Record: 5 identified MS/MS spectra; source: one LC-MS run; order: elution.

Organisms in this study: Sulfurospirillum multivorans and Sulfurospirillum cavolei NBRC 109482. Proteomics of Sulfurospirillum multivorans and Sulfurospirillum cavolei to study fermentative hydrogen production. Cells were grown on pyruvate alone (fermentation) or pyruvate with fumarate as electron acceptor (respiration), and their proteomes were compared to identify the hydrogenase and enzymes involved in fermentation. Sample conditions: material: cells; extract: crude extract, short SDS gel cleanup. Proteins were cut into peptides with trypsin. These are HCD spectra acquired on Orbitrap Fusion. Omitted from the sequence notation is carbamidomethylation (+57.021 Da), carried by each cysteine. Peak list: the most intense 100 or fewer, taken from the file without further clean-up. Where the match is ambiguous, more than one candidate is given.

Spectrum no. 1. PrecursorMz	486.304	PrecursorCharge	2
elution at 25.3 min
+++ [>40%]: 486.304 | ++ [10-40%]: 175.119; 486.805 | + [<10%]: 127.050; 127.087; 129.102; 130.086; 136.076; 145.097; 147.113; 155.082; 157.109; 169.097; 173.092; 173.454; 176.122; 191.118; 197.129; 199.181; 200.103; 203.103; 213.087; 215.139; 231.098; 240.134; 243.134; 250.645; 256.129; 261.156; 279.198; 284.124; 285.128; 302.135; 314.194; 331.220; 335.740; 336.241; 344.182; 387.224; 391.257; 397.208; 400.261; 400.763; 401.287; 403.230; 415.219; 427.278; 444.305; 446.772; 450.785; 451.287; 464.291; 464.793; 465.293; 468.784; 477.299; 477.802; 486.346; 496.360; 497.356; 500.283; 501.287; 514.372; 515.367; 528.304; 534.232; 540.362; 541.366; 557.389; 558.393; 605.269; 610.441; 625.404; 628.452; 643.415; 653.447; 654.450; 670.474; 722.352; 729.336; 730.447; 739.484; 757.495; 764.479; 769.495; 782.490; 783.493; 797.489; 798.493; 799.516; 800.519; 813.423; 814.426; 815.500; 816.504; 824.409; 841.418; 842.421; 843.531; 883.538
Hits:
* ATEILLRR [confident]
Intensity explained: 87%
Measured neutral mass: 970.593 Da
Labelled peaks:
a2 145.097
b2-H2O 155.082
y1-H2O 157.109
b2 173.092
y1 175.119
y1 isotope 176.122
internal-TE-CO 203.103
internal-TE-H2O 213.087
internal-EI-CO 215.139
internal-TE 231.098
internal-EI 243.134
y4++ 279.198
b3-H2O 284.124
b3-H2O isotope 285.128
b3 302.135
y2-NH3 314.194
y2 331.220
y5++ 335.740
y5++ isotope 336.241
internal-TEI 344.182
a4 387.224
y6-H2O++ 391.257
b4-H2O 397.208
y6++ 400.261
y6++ isotope 400.763
b4 415.219
y3-NH3 427.278
y3 444.305
y7++ 450.785
y7++ isotope 451.287
prec-H2O++ 477.299
prec-H2O++ isotope 477.802
prec++ 486.304
prec++ isotope 486.805
internal-ILLR 496.360
b5 528.304
y4-NH3 540.362
y4-NH3 isotope 541.366
y4 557.389
y4 isotope 558.393
y5-NH3 653.447
y5-NH3 isotope 654.450
y5 670.474
a7 769.495
y6-NH3 782.490
y6-NH3 isotope 783.493
b7 797.489
b7 isotope 798.493
y6 799.516
y6 isotope 800.519
y7-NH3 883.538

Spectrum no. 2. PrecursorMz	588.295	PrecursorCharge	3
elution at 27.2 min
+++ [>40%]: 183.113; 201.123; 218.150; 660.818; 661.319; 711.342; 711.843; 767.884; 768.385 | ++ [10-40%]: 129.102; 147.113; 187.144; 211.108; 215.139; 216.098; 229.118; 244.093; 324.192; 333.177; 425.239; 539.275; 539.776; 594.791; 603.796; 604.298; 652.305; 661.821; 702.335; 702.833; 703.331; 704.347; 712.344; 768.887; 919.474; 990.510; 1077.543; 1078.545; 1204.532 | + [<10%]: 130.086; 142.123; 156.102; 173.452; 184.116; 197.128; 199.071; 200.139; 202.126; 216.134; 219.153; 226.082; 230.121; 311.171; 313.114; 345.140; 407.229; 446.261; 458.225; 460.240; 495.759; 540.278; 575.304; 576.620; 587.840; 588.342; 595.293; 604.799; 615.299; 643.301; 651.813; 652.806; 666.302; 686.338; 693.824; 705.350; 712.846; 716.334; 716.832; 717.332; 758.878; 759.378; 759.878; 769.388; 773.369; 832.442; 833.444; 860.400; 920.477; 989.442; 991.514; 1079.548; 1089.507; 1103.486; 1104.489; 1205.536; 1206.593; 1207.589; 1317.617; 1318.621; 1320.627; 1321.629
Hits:
* EVLTNESASKEEIDAK [confident]
Intensity explained: 88%
Measured neutral mass: 1761.863 Da
Labelled peaks:
y1-H2O 129.102
y1-NH3 130.086
y1 147.113
internal-LT-CO 187.144
internal-LT-H2O 197.128
y2-H2O 200.139
a2 201.123
a2 isotope 202.126
b2-H2O 211.108
internal-LT 215.139
internal-TN 216.098
internal-SK 216.134
y2 218.150
y2 isotope 219.153
internal-NE-H2O 226.082
b2 229.118
b2 isotope 230.121
internal-NE 244.093
b3-H2O 324.192
y3 333.177
internal-TNE 345.140
b4-H2O 425.239
y4 446.261
internal-LTNE 458.225
y8++ 460.240
y9++ 495.759
y10++ 539.275
y10++ isotope 539.776
y10++ 2nd isotope 540.278
y5 575.304
b11++ 594.791
b11++ isotope 595.293
y11++ 603.796
y11++ isotope 604.298
y11++ 2nd isotope 604.799
y12-H2O++ 651.813
y12-NH3++ 652.305
y12-NH3++ isotope 652.806
y12++ 660.818
y12++ isotope 661.319
y12++ 2nd isotope 661.821
b6 686.338
y13-H2O++ 702.335
y13-H2O++ isotope 702.833
y13-H2O++ 2nd isotope 703.331
y6 704.347
y6 isotope 705.350
y13++ 711.342
y13++ isotope 711.843
y13++ 2nd isotope 712.344
y13++ 3rd isotope 712.846
y14-H2O++ 758.878
y14-H2O++ isotope 759.378
y14-H2O++ 2nd isotope 759.878
y14++ 767.884
y14++ isotope 768.385
y14++ 2nd isotope 768.887
y14++ 3rd isotope 769.388
b7 773.369
y7 832.442
y7 isotope 833.444
y8 919.474
y8 isotope 920.477
y9 990.510
y9 isotope 991.514
y10 1077.543
y10 isotope 1078.545
y10 2nd isotope 1079.548
y11 1206.593
y11 isotope 1207.589
b12 1317.617
b12 isotope 1318.621
y12 1320.627
y12 isotope 1321.629

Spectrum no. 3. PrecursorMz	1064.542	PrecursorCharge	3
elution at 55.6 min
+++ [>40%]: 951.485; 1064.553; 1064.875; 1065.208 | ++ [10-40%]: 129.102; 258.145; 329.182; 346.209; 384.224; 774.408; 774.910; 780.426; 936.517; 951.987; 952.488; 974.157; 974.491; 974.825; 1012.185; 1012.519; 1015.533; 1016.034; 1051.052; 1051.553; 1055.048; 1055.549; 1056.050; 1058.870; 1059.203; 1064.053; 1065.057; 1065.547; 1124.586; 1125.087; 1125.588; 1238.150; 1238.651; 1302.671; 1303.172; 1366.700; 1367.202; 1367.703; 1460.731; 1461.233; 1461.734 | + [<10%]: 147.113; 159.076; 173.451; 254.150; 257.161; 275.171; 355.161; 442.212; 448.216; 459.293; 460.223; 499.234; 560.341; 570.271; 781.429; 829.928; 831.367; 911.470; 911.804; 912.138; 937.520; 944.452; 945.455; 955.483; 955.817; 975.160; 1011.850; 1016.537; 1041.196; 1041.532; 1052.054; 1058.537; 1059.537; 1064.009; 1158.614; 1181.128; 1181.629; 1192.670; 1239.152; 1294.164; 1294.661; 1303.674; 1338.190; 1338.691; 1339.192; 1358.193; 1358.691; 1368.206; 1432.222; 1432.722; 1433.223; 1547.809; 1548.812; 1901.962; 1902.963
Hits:
* ASLGMGAENIFAKPEQPEEQKGVGYTLAQK [confident]
Intensity explained: 65%
Measured neutral mass: 3190.604 Da
Labelled peaks:
y1-H2O 129.102
y1 147.113
b2 159.076
b3-H2O 254.150
y2-H2O 257.161
y2-NH3 258.145
y2 275.171
b4 329.182
y3 346.209
internal-PEQ 355.161
b5-H2O 442.212
y4 459.293
b5 460.223
b6-H2O 499.234
y5 560.341
b7-H2O 570.271
y14++ 774.408
y14++ isotope 774.910
y7 780.426
y7 isotope 781.429
y15-NH3++ 829.928
b9 831.367
y9 936.517
y9 isotope 937.520
b10 944.452
b10 isotope 945.455
y17++ 951.485
y17++ isotope 951.987
y17++ 2nd isotope 952.488
y27+++ 974.157
y27+++ isotope 974.491
y27+++ 2nd isotope 974.825
y27+++ 3rd isotope 975.160
y28+++ 1011.850
y28+++ isotope 1012.185
y28+++ 2nd isotope 1012.519
y18++ 1015.533
y18++ isotope 1016.034
y18++ 2nd isotope 1016.537
y19++ 1051.052
y19++ isotope 1051.553
y19++ 2nd isotope 1052.054
prec-H2O+++ 1058.537
prec-H2O+++ isotope 1058.870
prec-H2O+++ 2nd isotope 1059.203
prec-H2O+++ 3rd isotope 1059.537
y20++ 1124.586
y20++ isotope 1125.087
y20++ 2nd isotope 1125.588
y21++ 1181.128
y21++ isotope 1181.629
y11 1192.670
y22++ 1238.150
y22++ isotope 1238.651
y22++ 2nd isotope 1239.152
y23-NH3++ 1294.164
y23-NH3++ isotope 1294.661
y23++ 1302.671
y23++ isotope 1303.172
y23++ 2nd isotope 1303.674
y24++ 1338.190
y24++ isotope 1338.691
y24++ 2nd isotope 1339.192
y25-NH3++ 1358.193
y25-NH3++ isotope 1358.691
y25++ 1366.700
y25++ isotope 1367.202
y25++ 2nd isotope 1367.703
y25++ 3rd isotope 1368.206
y26++ 1432.222
y26++ isotope 1432.722
y26++ 2nd isotope 1433.223
y27++ 1460.731
y27++ isotope 1461.233
y27++ 2nd isotope 1461.734
y14 1547.809
y14 isotope 1548.812
y17 1901.962
y17 isotope 1902.963

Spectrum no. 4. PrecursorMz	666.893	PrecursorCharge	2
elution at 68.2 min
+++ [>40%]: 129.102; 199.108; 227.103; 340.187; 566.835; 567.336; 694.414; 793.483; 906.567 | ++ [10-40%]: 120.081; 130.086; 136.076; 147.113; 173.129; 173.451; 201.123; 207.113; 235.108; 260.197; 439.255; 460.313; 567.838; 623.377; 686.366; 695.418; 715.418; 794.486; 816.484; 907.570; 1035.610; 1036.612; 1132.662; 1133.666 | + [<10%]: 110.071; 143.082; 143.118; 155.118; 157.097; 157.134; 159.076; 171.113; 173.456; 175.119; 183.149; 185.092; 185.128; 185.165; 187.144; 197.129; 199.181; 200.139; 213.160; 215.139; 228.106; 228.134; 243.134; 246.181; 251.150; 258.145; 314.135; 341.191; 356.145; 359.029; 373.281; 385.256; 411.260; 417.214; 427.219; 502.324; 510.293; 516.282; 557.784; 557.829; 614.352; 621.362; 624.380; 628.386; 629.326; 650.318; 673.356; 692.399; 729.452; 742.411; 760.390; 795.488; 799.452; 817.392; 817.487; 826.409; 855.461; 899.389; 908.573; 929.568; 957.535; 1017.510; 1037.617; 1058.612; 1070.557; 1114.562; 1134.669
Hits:
* LSPELVAYSIIK [confident]
Intensity explained: 78%
Measured neutral mass: 1331.771 Da
Labelled peaks:
y1-H2O 129.102
y1-NH3 130.086
imm(Y) 136.076
internal-VA-CO 143.118
y1 147.113
internal-SP-CO 157.097
internal-VA 171.113
a2 173.129
internal-SP 185.092
internal-LV-CO 185.165
internal-PE-CO 199.108
b2 201.123
internal-AY-CO 207.113
internal-LV 213.160
internal-EL-CO 215.139
internal-PE 227.103
internal-PE isotope 228.106
internal-AY 235.108
internal-EL 243.134
y2 260.197
internal-SPE 314.135
internal-PEL 340.187
internal-PEL isotope 341.191
y3 373.281
b4 427.219
internal-PELV 439.255
y4 460.313
internal-PELVA 510.293
y10-H2O++ 557.829
y10++ 566.835
y10++ isotope 567.336
y10++ 2nd isotope 567.838
b6-H2O 621.362
y5 623.377
y5 isotope 624.380
internal-PELVAY 673.356
b7-H2O 692.399
y6 694.414
y6 isotope 695.418
y7 793.483
y7 isotope 794.486
y7 2nd isotope 795.488
b8-H2O 855.461
y8 906.567
y8 isotope 907.570
y8 2nd isotope 908.573
y9 1035.610
y9 isotope 1036.612
y9 2nd isotope 1037.617
y10 1132.662
y10 isotope 1133.666
y10 2nd isotope 1134.669

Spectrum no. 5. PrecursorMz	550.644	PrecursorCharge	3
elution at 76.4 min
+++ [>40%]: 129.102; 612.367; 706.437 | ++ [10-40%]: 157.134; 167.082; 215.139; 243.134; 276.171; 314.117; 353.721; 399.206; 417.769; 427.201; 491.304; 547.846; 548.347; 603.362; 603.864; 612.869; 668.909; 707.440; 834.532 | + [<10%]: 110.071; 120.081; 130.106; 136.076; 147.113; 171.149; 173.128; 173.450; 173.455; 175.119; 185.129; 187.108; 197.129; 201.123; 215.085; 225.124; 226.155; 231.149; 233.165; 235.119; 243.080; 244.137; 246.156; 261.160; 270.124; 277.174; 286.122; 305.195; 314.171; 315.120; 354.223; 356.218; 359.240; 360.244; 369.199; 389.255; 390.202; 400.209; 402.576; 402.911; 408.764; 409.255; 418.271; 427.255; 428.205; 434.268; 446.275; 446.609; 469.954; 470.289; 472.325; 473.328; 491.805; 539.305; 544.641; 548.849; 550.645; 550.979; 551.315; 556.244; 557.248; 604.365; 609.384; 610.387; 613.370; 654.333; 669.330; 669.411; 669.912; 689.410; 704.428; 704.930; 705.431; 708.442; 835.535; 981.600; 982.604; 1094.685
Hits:
* [Gln->pyro-Glu]-QMALELFKPHLLAR [confident]
Intensity explained: 88%
Measured neutral mass: 1648.910 Da
Labelled peaks:
imm(H) 110.071
imm(F) 120.081
internal-AL-CO 157.134
y1 175.119
internal-AL 185.129
a2 215.085
internal-LE-CO 215.139
internal-LE-H2O 225.124
internal-KP 226.155
internal-LF-CO 233.165
internal-PH 235.119
b2 243.080
internal-LE 243.134
internal-LE isotope 244.137
y2 246.156
internal-LF 261.160
internal-FK 276.171
internal-FK isotope 277.174
a3 286.122
y5++ 305.195
b3 314.117
internal-ALE 314.171
b3 isotope 315.120
y6++ 353.721
y6++ isotope 354.223
internal-LEL 356.218
y3 359.240
y3 isotope 360.244
internal-LFK 389.255
internal-ELF 390.202
a4 399.206
a4 isotope 400.209
y7-NH3++ 409.255
y7++ 417.769
y7++ isotope 418.271
b4 427.201
internal-ALEL 427.255
b4 isotope 428.205
y11+++ 446.275
y11+++ isotope 446.609
y12+++ 469.954
y12+++ isotope 470.289
y4 472.325
y4 isotope 473.328
y8++ 491.304
y8++ isotope 491.805
prec-H2O+++ 544.641
y9++ 547.846
y9++ isotope 548.347
y9++ 2nd isotope 548.849
prec+++ 550.645
prec+++ isotope 550.979
prec+++ 2nd isotope 551.315
b5 556.244
b5 isotope 557.248
y10-H2O++ 603.362
y10-H2O++ isotope 603.864
y10-H2O++ 2nd isotope 604.365
y5 609.384
y5 isotope 610.387
y10++ 612.367
y10++ isotope 612.869
y10++ 2nd isotope 613.370
y11++ 668.909
b6 669.330
y11++ isotope 669.411
y11++ 2nd isotope 669.912
y6-NH3 689.410
y12++ 704.428
y12++ isotope 704.930
y12++ 2nd isotope 705.431
y6 706.437
y6 isotope 707.440
y6 2nd isotope 708.442
y7 834.532
y7 isotope 835.535
y8 981.600
y8 isotope 982.604
y9 1094.685